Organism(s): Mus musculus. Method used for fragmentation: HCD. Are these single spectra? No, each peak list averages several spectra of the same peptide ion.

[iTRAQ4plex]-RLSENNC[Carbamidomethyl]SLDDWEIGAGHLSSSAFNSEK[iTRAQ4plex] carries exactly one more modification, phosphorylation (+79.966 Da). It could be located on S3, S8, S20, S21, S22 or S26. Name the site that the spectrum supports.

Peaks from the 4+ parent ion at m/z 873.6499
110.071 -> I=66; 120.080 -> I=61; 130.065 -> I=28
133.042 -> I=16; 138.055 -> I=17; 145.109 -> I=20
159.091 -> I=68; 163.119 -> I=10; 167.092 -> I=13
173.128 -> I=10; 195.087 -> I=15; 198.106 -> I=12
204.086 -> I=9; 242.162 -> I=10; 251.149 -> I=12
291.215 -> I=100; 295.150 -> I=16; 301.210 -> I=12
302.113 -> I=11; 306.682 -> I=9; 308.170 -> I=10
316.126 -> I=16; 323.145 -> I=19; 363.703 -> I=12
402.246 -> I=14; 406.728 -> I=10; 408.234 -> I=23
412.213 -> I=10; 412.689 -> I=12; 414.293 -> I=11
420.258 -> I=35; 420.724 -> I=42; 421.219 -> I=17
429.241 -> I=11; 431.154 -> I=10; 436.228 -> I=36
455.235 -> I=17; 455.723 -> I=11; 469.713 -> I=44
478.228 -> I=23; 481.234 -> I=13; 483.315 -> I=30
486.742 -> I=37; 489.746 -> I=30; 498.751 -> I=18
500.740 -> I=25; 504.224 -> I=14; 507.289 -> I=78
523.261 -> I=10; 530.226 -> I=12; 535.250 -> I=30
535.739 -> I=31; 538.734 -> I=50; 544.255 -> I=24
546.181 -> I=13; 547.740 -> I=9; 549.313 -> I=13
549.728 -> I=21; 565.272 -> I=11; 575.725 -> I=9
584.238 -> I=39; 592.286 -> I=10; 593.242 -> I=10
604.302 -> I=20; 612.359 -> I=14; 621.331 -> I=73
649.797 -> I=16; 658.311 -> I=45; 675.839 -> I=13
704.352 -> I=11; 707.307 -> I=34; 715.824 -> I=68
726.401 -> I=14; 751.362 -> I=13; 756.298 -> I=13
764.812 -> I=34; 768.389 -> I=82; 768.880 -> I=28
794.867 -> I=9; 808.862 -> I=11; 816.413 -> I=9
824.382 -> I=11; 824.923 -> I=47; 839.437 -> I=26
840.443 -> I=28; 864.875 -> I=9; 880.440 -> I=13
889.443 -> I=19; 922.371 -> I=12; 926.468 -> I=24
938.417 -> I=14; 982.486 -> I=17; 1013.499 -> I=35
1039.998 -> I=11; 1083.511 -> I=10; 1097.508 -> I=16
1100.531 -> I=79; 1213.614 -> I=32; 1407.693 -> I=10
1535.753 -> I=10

The modification lies on S3, hence [iTRAQ4plex]-RLS[Phospho]ENNC[Carbamidomethyl]SLDDWEIGAGHLSSSAFNSEK[iTRAQ4plex]. With the modification on S3 there is a fit to b6(2+) at 469.713, b7(2+) at 549.728 and b6 at 938.417; with it on S8 there is not. Ion evidence (b6(2+) at 469.713, y15(2+) at 824.923 and y9 at 1100.531) fits S3, not S20. For b6(2+) at 469.713, y15(2+) at 824.923 and y9 at 1100.531, S3 gives a match and placement on S21 gives none.

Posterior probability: 0.99
Annotation: 110.071 is Imm-H | 120.080 is Imm-F | 133.042 is Imm-C(cam) | 145.109 is whole tag | 159.091 is Imm-W | 167.092 is GH-CO internal | 195.087 is GH internal | 242.162 is b3-H3PO4(2+) | 251.149 is HL internal | 291.215 is y1 | 301.210 is b1 | 302.113 is DW internal | 306.682 is b4-H3PO4(2+) | 308.170 is GHL internal | 316.126 is WE internal | 323.145 is GAGH internal | 363.703 is b5-H3PO4(2+) | 402.246 is y2-H2O | 412.689 is b5(2+) | 414.293 is b2 | 420.258 is y2 | 420.724 is b6-H3PO4(2+) | 421.219 is b6-H3PO4(2+) isotope | 431.154 is DWE internal | 469.713 is b6(2+) | 483.315 is b3-H3PO4 | 500.740 is b7-H3PO4(2+) | 507.289 is y3 | 530.226 is LDDW internal | 544.255 is b8-H3PO4(2+) | 546.181 is DDWE internal | 549.728 is b7(2+) | 584.238 is b8-H2O(2+) | 593.242 is b8(2+) | 604.302 is y4-NH3 | 612.359 is b4-H3PO4 | 621.331 is y4 | 658.311 is b10-H3PO4(2+) | 675.839 is y11(2+) | 704.352 is y12(2+) | 715.824 is b11-H3PO4(2+) | 726.401 is b5-H3PO4 | 756.298 is b11-NH3(2+) | 764.812 is b11(2+) | 808.862 is b12-H3PO4(2+) | 816.413 is y15-NH3(2+) | 824.382 is b5 | 824.923 is y15(2+) | 839.437 is y6 | 840.443 is b6-H3PO4 | 880.440 is y16-H2O(2+) | 889.443 is y16(2+) | 922.371 is b13(2+) | 926.468 is y7 | 938.417 is b6 | 982.486 is y17(2+) | 1013.499 is y8 | 1039.998 is y18(2+) | 1083.511 is y9-NH3 | 1097.508 is y19(2+) | 1100.531 is y9 | 1213.614 is y10 | 1407.693 is y12 | 1535.753 is y14